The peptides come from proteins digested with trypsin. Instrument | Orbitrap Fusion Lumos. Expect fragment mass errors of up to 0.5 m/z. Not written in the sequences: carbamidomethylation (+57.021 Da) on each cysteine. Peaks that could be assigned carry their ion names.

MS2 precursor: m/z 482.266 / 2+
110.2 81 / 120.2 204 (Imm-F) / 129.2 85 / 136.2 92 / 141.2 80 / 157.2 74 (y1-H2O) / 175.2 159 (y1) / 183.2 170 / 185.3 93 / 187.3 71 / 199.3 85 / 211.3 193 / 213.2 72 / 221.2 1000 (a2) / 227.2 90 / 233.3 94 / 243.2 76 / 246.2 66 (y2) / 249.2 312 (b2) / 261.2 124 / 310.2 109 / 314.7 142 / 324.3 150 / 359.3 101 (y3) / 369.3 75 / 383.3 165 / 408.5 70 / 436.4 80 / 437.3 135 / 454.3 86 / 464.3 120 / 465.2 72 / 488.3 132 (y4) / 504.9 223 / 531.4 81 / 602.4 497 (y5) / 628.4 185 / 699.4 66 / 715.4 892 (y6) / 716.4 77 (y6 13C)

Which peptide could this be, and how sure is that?
TFLNELAR (prob. 0.99)

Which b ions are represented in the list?
b2.

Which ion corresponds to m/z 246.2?
Ion: y2. m/z: 246.2. Corresponds to the last 2 residues (AR), charge 1+.

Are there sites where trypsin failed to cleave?
None present.

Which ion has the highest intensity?
m/z 221.2, ion a2, the first 2 residues (TF), charge 1+, minus CO.